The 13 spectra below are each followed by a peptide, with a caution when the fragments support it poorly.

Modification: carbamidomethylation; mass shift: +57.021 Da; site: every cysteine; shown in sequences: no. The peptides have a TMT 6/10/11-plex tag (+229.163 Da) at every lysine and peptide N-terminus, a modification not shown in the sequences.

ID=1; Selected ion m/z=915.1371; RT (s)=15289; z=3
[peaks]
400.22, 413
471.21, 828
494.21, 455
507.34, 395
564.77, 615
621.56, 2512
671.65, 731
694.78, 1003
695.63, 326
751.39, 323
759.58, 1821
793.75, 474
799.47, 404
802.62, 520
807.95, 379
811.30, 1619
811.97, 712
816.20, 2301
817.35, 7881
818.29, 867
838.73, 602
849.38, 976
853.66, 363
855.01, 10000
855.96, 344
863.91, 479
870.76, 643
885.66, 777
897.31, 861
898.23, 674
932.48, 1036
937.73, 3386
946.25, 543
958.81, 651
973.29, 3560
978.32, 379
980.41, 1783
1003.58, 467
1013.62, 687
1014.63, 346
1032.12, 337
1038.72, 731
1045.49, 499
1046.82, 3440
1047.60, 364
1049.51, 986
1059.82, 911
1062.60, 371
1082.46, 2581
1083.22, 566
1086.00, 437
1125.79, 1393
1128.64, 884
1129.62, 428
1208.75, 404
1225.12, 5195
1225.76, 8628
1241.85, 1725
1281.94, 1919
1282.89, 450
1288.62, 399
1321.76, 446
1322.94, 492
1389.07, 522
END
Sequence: AGLTVNDIDIFEINEAFASQALY
Assignment confidence: 90%
Calculated monoisotopic mass: 2742.3955 Da; Matched intensity: 41%; Stretches of unproven order: A1-L3, T4-V5, N6-I8, N14-E15, Q20-A21
Peak annotations:
494.21,y4
799.47,y7
471.21,b3
671.65,b5
1013.62,b8
1128.64,b9
1241.85,b10
621.56,b10 2+
694.78,b11 2+
759.58,b12 2+
816.20,b13 2+
937.73,b15 2+
973.29,b16 2+
1046.82,b17 2+
1082.46,b18 2+
1125.79,b19 2+
1225.12,b21 2+
1281.94,b22 2+
1014.63,b8 iso1
1129.62,b9 iso1

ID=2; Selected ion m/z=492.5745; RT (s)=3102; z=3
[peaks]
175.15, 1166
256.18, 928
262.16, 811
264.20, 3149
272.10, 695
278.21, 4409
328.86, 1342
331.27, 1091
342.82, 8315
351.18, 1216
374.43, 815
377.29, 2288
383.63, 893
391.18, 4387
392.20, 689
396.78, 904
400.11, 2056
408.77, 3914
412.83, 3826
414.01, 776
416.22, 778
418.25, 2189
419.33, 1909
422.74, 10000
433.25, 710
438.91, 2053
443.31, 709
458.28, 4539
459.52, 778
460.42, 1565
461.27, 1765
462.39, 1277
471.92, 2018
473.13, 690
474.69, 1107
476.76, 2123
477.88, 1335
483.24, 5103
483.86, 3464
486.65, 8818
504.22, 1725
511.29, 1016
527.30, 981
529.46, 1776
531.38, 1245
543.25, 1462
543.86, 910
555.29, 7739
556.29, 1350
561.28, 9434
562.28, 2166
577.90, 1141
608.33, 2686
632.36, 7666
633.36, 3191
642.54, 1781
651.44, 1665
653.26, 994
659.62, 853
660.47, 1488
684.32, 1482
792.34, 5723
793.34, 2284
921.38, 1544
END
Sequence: STHECAGLSER
Assignment confidence: 99%
Calculated monoisotopic mass: 1474.7037 Da; Matched intensity: 56%; Stretches of unproven order: S1-T2, S9-E10
Peak annotations:
175.15,y1
391.18,y3
504.22,y4
561.28,y5
632.36,y6
792.34,y7
396.78,y7 2+
921.38,y8
461.27,y8 2+
418.25,b2
555.29,b3
278.21,b3 2+
684.32,b4
342.82,b4 2+
422.74,b5 2+
458.28,b6 2+
651.44,b10 2+
272.10,y5-H2O 2+
577.90,b9-H2O 2+
527.30,a3
543.25,b8 2+ or y5-H2O
392.20,y3 iso1
556.29,b3 iso1
562.28,y5 iso1
633.36,y6 iso1
793.34,y7 iso1

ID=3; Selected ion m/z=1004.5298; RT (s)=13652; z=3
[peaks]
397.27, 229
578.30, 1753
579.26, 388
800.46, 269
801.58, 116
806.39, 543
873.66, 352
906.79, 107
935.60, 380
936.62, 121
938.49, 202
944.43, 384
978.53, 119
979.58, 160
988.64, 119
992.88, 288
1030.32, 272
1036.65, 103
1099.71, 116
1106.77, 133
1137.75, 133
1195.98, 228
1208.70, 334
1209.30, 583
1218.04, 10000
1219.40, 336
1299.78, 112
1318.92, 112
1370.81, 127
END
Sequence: EGSVVVDLAAEAGGNFETTKPGELY
Assignment confidence: 90%
Calculated monoisotopic mass: 3010.5541 Da; Matched intensity: 81%; Stretches of unproven order: E1-V6, D7-L8, A10-E11, G13-F16, E17-T18, P21-Y25
Peak annotations:
578.30,y5
935.60,y6
1036.65,y7
992.88,y17 2+
800.46,b6
1099.71,b9
1299.78,b11
1370.81,b12
873.66,b16 2+
1218.04,b20 2+
1030.32,b19-H2O 2+
1208.70,b20-H2O 2+
579.26,y5 iso1
801.58,b6 iso1
936.62,y6 iso1

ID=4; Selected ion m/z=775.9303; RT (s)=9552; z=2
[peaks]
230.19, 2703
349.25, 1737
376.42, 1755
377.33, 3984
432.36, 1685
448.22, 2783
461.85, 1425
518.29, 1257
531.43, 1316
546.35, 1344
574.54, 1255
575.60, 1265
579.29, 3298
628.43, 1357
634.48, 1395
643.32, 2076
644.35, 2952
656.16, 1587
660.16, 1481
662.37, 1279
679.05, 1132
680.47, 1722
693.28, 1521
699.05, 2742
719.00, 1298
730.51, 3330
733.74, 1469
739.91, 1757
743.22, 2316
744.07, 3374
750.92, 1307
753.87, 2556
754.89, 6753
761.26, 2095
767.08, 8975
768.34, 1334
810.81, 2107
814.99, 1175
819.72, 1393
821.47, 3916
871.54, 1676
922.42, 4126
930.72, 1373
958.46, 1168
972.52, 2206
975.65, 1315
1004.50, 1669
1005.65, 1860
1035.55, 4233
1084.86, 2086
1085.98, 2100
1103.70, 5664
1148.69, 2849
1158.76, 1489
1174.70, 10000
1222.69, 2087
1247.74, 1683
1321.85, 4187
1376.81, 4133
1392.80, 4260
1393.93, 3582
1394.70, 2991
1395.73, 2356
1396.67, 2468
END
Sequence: FAMTNQILVER
Assignment confidence: 99%
Calculated monoisotopic mass: 1549.8489 Da; Matched intensity: 37%; Stretches of unproven order: N5-Q6
Peak annotations:
871.54,y7
972.52,y8
1103.70,y9
1174.70,y10
377.33,b1
448.22,b2
579.29,b3
680.47,b4
922.42,b6
1035.55,b7
1148.69,b8
1247.74,b9
1376.81,b10
662.37,b4-H2O
349.25,a1
767.08,parent-H2O 2+

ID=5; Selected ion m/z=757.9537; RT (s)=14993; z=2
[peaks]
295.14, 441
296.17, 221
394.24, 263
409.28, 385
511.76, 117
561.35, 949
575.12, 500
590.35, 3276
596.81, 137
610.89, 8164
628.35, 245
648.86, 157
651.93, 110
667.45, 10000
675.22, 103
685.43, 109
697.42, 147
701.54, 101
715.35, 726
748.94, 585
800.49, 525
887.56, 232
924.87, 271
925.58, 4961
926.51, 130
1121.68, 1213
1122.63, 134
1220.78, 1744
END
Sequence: VADLSPIPVVLY
Assignment confidence: 90%
Calculated monoisotopic mass: 1513.8959 Da; Matched intensity: 41%; Stretches of unproven order: V1-L4, P6-I7, P8-V9, L11-Y12
Peak annotations:
295.14,y2
394.24,y3
590.35,y5
800.49,y7
887.56,y8
628.35,b4
715.35,b5
925.58,b7
1121.68,b9
1220.78,b10
697.42,b5-H2O
748.94,parent-H2O 2+
926.51,b7 iso1
1122.63,b9 iso1

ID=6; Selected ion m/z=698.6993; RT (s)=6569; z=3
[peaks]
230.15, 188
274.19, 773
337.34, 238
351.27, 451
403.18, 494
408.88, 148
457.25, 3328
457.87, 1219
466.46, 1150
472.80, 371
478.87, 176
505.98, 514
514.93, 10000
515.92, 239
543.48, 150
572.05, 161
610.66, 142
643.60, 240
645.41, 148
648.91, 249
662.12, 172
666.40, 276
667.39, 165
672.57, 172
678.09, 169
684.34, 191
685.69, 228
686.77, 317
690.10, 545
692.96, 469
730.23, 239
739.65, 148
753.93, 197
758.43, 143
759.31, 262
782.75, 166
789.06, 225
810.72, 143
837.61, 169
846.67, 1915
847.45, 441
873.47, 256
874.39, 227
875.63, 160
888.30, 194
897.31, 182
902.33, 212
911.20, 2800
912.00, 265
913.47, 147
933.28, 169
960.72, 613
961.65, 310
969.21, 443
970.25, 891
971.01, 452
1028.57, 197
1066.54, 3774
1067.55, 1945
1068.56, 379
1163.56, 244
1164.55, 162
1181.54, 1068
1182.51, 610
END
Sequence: NKPDN[Deamidated]GGFTSVDEVR
Assignment confidence: 99%
Calculated monoisotopic mass: 2093.0795 Da; Matched intensity: 62%; Stretches of unproven order: N1-K2, G6-V11
Peak annotations:
274.19,y2
1066.54,y10
1181.54,y11
648.91,y12 2+
351.27,b2 2+
457.25,b4 2+
514.93,b5 2+
789.06,b11 2+
846.67,b12 2+
911.20,b13 2+
960.72,b14 2+
1163.56,y11-H2O
692.96,parent-H2O 3+
1164.55,y11-H2O iso1
1182.51,y11 iso1

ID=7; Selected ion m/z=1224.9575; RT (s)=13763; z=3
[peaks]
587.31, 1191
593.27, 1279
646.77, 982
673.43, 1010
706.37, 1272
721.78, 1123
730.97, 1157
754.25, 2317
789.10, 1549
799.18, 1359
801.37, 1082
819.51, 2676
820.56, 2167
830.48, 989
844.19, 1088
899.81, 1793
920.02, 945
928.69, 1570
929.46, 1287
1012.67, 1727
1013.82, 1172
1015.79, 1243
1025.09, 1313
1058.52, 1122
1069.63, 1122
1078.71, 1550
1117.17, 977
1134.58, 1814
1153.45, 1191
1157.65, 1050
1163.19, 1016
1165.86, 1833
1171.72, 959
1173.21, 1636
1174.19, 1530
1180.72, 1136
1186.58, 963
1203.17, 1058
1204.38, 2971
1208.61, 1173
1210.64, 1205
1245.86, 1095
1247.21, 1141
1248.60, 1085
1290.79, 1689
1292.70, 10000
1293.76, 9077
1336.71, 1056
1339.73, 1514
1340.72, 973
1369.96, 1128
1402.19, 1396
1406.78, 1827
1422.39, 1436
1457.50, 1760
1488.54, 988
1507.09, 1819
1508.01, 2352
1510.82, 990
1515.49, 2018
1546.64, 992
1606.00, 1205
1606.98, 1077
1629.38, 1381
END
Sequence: AYEIICQTMQENSGLVVTLPHEVADEQVLR picked at isotope +1
Assignment confidence: 80%
Next best: AYEIICQTMQEN[Deamidated]SGLVVTLPHEVADEQVLR - 5%
The 1 Da shift has two readings: isotope or deamidation.
Peak annotations (top candidate):
830.48,y7
1058.52,y9
1292.70,y11
1606.00,y14
593.27,b3
706.37,b4
819.51,b5
1208.61,b8
1339.73,b9
1457.50,b24 2+
1293.76,y11 iso1
1340.72,b9 iso1
1606.98,y14 iso1

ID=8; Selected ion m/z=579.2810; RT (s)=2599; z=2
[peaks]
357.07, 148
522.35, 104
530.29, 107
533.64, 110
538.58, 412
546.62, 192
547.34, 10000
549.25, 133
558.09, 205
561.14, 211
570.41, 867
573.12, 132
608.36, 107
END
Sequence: no confident match

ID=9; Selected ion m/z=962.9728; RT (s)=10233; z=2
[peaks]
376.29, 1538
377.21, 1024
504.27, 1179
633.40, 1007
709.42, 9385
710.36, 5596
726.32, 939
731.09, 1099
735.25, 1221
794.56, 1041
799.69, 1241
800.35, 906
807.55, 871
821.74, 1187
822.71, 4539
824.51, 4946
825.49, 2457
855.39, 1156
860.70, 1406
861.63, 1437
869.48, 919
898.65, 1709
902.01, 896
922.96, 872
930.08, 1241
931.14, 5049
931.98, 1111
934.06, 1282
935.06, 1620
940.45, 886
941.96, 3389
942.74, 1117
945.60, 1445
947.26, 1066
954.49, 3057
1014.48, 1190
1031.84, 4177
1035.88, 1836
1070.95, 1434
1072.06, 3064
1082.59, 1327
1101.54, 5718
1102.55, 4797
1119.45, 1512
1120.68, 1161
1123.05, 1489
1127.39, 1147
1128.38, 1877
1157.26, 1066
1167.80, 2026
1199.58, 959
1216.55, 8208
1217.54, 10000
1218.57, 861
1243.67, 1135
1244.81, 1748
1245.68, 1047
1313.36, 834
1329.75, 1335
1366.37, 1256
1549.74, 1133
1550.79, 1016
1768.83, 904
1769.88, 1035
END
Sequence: FGYEEMDN[Deamidated]GYLK
Assignment confidence: 99%
Calculated monoisotopic mass: 1923.9330 Da; Matched intensity: 36%; Stretches of unproven order: F1-E4, M6-D7, G9-L11
Peak annotations:
376.29,y1
709.42,y4
824.51,y5
1199.58,y8
726.32,b4
855.39,b5
1101.54,b7
1216.55,b8
1549.74,b11
807.55,y5-NH3
710.36,y4 iso1
825.49,y5 iso1
1102.55,b7 iso1
1550.79,b11 iso1

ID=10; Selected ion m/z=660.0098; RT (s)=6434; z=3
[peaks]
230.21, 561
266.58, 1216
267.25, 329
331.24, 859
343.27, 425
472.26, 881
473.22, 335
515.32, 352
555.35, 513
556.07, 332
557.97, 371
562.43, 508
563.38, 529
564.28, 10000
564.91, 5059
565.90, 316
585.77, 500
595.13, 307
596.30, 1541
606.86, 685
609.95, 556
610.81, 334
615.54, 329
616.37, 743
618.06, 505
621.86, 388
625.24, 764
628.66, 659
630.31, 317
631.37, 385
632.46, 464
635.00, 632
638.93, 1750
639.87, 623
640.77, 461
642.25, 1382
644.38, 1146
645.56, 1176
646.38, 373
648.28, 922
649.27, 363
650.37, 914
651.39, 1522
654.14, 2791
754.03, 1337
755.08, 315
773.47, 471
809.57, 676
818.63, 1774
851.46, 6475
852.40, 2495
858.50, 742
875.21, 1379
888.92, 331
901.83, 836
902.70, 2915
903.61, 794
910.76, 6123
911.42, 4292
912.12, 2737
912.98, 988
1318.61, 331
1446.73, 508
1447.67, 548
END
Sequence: LEYTDSSYEEKR
Assignment confidence: 99%
Calculated monoisotopic mass: 1977.0097 Da; Matched intensity: 45%; Stretches of unproven order: Y3-T4, S6-E9
Peak annotations:
266.58,y2 2+
331.24,y3 2+
564.28,y7 2+
621.86,y8 2+
754.03,y10 2+
818.63,y11 2+
343.27,b1
472.26,b2
851.46,b5
1446.73,b10
902.70,b11 2+
515.32,y2-NH3
644.38,y3-NH3
773.47,y4-NH3
555.35,y7-H2O 2+
585.77,b8-H2O 2+
650.37,b9-H2O 2+
654.14,parent-H2O 3+
473.22,b2 iso1
852.40,b5 iso1
1447.67,b10 iso1

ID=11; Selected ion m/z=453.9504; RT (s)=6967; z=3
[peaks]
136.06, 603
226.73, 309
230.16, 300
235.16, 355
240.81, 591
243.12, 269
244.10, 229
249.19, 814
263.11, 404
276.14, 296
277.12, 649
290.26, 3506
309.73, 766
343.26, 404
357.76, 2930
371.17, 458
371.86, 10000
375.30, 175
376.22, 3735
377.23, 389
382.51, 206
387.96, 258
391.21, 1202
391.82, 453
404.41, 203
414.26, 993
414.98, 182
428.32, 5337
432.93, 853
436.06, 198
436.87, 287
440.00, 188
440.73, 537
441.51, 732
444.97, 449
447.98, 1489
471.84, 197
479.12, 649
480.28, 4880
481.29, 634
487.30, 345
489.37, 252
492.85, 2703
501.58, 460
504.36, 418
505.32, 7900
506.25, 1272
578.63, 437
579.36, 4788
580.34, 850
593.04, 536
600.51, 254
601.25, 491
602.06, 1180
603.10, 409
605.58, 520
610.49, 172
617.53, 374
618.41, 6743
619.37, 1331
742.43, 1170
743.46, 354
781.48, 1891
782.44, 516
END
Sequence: LHVYLEK
Assignment confidence: 99%
Calculated monoisotopic mass: 1358.8328 Da; Matched intensity: 77%; Stretches of unproven order: none
Peak annotations:
376.22,y1
505.32,y2
618.41,y3
309.73,y3 2+
781.48,y4
391.21,y4 2+
440.73,y5 2+
343.26,b1
480.28,b2
579.36,b3
290.26,b3 2+
742.43,b4
371.86,b4 2+
428.32,b5 2+
492.85,b6 2+
487.30,y2-H2O
447.98,parent-H2O 3+
136.06,imm Y
377.23,y1 iso1
481.29,b2 iso1
506.25,y2 iso1
580.34,b3 iso1
619.37,y3 iso1
743.46,b4 iso1
782.44,y4 iso1

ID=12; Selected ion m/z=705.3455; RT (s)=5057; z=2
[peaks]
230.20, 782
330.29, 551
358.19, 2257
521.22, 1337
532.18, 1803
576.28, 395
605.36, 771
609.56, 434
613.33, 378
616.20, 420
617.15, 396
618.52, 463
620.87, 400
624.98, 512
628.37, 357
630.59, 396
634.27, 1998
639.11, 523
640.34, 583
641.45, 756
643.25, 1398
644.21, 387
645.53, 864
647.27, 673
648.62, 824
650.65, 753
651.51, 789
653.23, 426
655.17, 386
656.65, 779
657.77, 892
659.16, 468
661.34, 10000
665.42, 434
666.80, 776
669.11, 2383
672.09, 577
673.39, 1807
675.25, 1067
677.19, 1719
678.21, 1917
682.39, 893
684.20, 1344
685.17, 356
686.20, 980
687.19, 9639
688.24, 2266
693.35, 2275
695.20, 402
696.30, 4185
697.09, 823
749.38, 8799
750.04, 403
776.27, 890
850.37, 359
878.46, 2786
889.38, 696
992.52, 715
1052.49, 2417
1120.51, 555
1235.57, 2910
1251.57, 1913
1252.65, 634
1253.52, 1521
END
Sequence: QYIDENQDR
Assignment confidence: 99%
Calculated monoisotopic mass: 1408.6786 Da; Matched intensity: 47%; Stretches of unproven order: none
Peak annotations:
532.18,y4
661.34,y5
776.27,y6
889.38,y7
1052.49,y8
358.19,b1
521.22,b2
634.27,b3
749.38,b4
878.46,b5
992.52,b6
1120.51,b7
1235.57,b8
643.25,y5-H2O
330.29,a1
696.30,parent-H2O 2+

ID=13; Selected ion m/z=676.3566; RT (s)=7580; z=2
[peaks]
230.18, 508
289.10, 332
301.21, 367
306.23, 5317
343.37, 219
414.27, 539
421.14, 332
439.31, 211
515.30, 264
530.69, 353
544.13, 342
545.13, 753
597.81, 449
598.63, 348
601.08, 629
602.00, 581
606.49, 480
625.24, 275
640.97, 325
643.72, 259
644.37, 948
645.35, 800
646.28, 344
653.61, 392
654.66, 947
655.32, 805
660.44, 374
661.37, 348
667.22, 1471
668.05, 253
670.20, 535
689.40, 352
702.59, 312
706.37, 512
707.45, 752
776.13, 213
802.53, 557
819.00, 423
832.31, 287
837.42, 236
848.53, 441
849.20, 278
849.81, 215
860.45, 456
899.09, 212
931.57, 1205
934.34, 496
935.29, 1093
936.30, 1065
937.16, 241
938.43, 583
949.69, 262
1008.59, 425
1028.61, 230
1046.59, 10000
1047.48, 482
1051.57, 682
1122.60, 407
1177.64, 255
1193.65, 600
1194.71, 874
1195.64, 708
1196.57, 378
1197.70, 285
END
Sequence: ALTSSLEDMR
Assignment confidence: 99%
Calculated monoisotopic mass: 1350.7016 Da; Matched intensity: 50%; Stretches of unproven order: none
Peak annotations:
306.23,y2
421.14,y3
837.42,y7
938.43,y8
1051.57,y9
301.21,b1
414.27,b2
515.30,b3
689.40,b5
802.53,b6
931.57,b7
1046.59,b8
1177.64,b9
1028.61,b8-H2O
667.22,parent-H2O 2+
1047.48,b8 iso1

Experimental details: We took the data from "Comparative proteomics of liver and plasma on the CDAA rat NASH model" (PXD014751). The sample was taken from Rattus norvegicus. Recorded for this sample: strain: Han Wistar (RjHan:WI); time: 12 weeks on diet; diet: CDAA and CSAA animals mixed in one TMT plex. Digestion was done with trypsin. Acquisition details: instrument Orbitrap Fusion Lumos, fragmentation CID. Fragments were measured at unit resolution, so match them within 0.5 m/z.